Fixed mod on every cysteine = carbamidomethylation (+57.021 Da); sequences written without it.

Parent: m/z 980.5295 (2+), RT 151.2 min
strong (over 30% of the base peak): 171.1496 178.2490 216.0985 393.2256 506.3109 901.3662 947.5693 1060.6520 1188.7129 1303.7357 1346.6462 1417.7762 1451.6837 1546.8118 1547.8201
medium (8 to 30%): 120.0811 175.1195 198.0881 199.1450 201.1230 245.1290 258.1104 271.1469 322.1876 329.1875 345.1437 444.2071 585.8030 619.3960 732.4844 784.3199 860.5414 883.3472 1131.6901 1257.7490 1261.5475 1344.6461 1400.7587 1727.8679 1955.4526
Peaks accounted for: y1 = 175.1195, y2 = 322.1876, y3 = 393.2256, y4 = 506.3109, y5 = 619.3960, y6 = 732.4844, y7 = 860.5414, y8 = 947.5693, y9 = 1060.6520, y10 = 1131.6901, y11 = 1188.7129, y12 = 1303.7357, y13 = 1417.7762, y14 = 1546.8118, b2 = 199.1450, y13-NH3 = 1400.7587, a2 = 171.1496, internal SQ-H2O = 198.0881, internal IS = 201.1230, internal SQ = 216.0985, internal QE = 258.1104, internal SQE = 345.1437, internal VSQE = 444.2071, immonium F = 120.0811, y14 M+1 = 1547.8201
Sequence: VVSQENN(deam)GAISQLILAFR
Posterior probability: 99%
Calculated mass: 1959.0425 Da
Bonds covered: 15 of 17
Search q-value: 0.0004
Protein: Peptidase M16 N-terminal domain-containing protein (ucr-2.3, Q9TZ33)
Position in protein: 32-49
Species: Caenorhabditis elegans
Observed mass: 1959.044 Da

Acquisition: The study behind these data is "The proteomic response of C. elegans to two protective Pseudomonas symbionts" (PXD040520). The analysed material came from Caenorhabditis elegans. Conditions of this sample: material: whole body; genotype: wild type; treatment: Escherichia coli OP50 (control); time: 12 h post L4 (young adult); medium: peptone-free medium plates. Proteins were cut into peptides with trypsin. Acquisition details: instrument Orbitrap Fusion Lumos, fragmentation HCD.